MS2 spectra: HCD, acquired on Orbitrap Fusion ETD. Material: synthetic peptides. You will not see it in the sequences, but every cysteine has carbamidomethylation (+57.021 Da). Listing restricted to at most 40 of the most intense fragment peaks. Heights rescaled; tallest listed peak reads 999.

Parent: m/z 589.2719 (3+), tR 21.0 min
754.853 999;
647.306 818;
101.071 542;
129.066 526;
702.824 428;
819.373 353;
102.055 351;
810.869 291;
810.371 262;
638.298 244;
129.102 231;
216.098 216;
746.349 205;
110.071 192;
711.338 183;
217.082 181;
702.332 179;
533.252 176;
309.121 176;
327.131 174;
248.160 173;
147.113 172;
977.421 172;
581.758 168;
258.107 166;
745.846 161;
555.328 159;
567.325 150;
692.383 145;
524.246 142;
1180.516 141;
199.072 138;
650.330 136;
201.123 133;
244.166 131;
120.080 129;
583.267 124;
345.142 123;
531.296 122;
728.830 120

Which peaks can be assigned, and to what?
147.113 y1 | 248.160 y2 | 555.328 y5 | 692.383 y6 | 533.252 y9++ | 1180.516 y10 | 647.306 y11++ | 711.338 y12++ | 754.853 y13++ | 819.373 y14++ | 129.066 b2 | 258.107 b3 | 345.142 b4 | 129.102 y1-H2O | 524.246 y9-H2O++ | 581.758 y10-H2O++ | 638.298 y11-H2O++ | 702.332 y12-H2O++ | 702.824 y12-NH3++ | 745.846 y13-H2O++ | 810.869 y14-NH3++ | 327.131 b4-H2O | 101.071 a2 | 583.267 prec-H2O+++ | 199.072 internal-ES-H2O | 216.098 internal-SQ | 217.082 internal-ES | 102.055 immonium E | 110.071 immonium H | 746.349 y13-H2O++ 13C

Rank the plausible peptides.
GAESQLDEDEHGLHTK
ID confidence: 0.99
Alternative assignments: -

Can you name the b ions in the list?
b2, b3 and b4.

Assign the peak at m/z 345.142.
m/z 345.142 is b4: the first 4 residues (GAES), charge 1+.

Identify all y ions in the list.
y1, y2, y5, y6, y9, y10, y11, y12, y13 and y14.

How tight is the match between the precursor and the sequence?
m/z calculated: 589.2711. Resulting error: +1.4 ppm.